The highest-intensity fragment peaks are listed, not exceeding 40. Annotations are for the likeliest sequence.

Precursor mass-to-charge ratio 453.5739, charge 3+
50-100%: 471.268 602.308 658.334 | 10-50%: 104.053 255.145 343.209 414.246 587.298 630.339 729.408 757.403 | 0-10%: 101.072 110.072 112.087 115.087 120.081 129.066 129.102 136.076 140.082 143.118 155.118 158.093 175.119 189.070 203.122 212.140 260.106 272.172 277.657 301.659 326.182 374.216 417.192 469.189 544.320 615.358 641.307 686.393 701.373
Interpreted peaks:
mz,ion
175.12,y(1) +R
272.17,y(2) +P
343.21,y(3) +A
414.25,y(4) +A
471.27,y(5) +G
602.31,y(6) +M
301.66,y(6)++
701.37,y(7) +V
417.19,b(3) +RME
587.30,b(5) +IG
658.33,b(6) +A
757.40,b(7) +V
158.09,y(1)-NH3
255.15,y(2)-NH3
326.18,y(3)-NH3
641.31,b(6)-NH3
630.34,a(6)
729.41,a(7)
101.07,int GA-CO
129.07,int GA
189.07,int MG
260.11,int MGA
104.05,imm. M
112.09,imm. R-NH3
Proposed peptide: RMEIGAVMGAAPR
Confidence: very high, 99%
Modified residues: none; Matched intensity: 88%; Cleavages seen: 9 of 12; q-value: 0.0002; Order not shown by the fragments: R1-E3, I4-G5

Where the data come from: The study's record names Anaerostipes caccae and Pseudoramibacter alactolyticus. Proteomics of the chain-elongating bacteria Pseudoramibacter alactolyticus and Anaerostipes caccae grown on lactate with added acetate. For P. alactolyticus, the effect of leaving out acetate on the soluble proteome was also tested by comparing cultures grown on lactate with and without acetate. The sample: material: cells; time: mid-exponential phase. For digestion, trypsin was used. Fragmentation by HCD; spectra measured on Q Exactive.